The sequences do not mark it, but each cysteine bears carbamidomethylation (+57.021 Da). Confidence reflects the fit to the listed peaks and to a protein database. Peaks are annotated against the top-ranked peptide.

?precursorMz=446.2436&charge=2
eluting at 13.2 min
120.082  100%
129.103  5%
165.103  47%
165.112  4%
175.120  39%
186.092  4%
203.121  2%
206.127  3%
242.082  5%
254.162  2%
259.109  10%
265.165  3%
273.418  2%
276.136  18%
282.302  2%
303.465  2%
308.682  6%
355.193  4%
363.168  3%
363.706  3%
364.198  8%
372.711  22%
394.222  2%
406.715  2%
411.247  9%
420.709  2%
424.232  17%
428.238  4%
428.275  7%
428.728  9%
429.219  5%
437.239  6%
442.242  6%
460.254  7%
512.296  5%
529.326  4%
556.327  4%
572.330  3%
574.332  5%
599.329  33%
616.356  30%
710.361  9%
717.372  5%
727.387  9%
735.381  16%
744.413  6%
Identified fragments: imm. F 120.08 | y(1) 175.12 | y(5)-NH3 599.33 | y(5) 616.36 | y(6)++ 372.71 | b(2) 276.14 | b(2)-NH3 259.11 | y(3)-NH3 411.25 | y(6)-NH3 727.39 | y(6)-NH3++ 364.20 | y(3) 428.28 | internal STPR 442.24 | y(6) 744.41 | y(5)++ 308.68 | parent-H2O++ 437.24 | b(6) 717.37 | y(4)-NH3 512.30 | y(4) 529.33 | y(4)++ 265.17 | y(6)-H2O++ 363.71 | b(3) 363.17 | internal PR 254.16
Candidate: FQSTPRR
Probability: 98%
Other possibilities: none in contention
Modified residues: none | Monoisotopic mass: 890.4722 Da | Precursor error: +0.4 ppm | Explained intensity: 67% | Cleavages seen: 5 of 6 | From protein: Uncharacterized protein LOC113496134 (LOC113496134, A0A7E5VRY9) | Protein's organism: Trichoplusia ni | Residues whose order the peaks leave open: P5-R6

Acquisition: Sampled organism(s): Trichoplusia ni. The protease used was trypsin. Fragment spectra were generated by HCD and measured on Orbitrap Exploris 480.